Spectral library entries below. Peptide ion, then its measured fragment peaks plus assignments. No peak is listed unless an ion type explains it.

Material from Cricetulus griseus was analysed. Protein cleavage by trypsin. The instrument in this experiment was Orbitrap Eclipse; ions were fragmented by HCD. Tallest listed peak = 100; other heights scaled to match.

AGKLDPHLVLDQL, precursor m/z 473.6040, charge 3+
186.124 14 internal-GK
213.159 10 internal-LV
235.119 29 internal-PH
243.134 24 y2-NH3
257.159 14 b3
348.201 12 internal-PHL
352.236 10 b4-H2O
360.196 39 b7²⁺
370.248 10 b4
416.738 67 b8²⁺
447.272 29 internal-PHLV
466.271 51 b9²⁺
485.271 100 b5
560.351 11 internal-PHLVL
580.325 42 b11²⁺
644.367 15 b12²⁺
675.387 39 internal-PHLVLD
719.381 13 b7
832.474 9 b8
931.536 9 b9
Certainty: confident, 99%

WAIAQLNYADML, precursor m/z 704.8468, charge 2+
159.091 71 imm(W)
187.073 43 internal-AD
219.080 68 internal-DM-CO
230.129 32 a2
247.075 53 internal-DM
258.124 100 b2
263.142 64 y2
278.112 25 internal-NY
350.134 61 internal-YAD
371.211 48 b3
442.244 30 b4
570.303 75 b5
683.385 52 b6
780.398 39 b7-NH3
797.433 74 b7
960.496 35 b8
1146.552 55 b10
Certainty: confident, 98%

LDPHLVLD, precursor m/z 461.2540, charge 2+
110.071 44 imm(H)
134.044 100 y1
201.123 90 a2
229.117 67 b2
247.128 41 y2
288.661 16 b5²⁺
348.202 35 internal-PHL
447.272 75 internal-PHLV
463.228 29 b4
560.354 37 internal-PHLVL
576.310 59 b5
675.380 86 b6
693.392 57 y6
Certainty: confident, 98%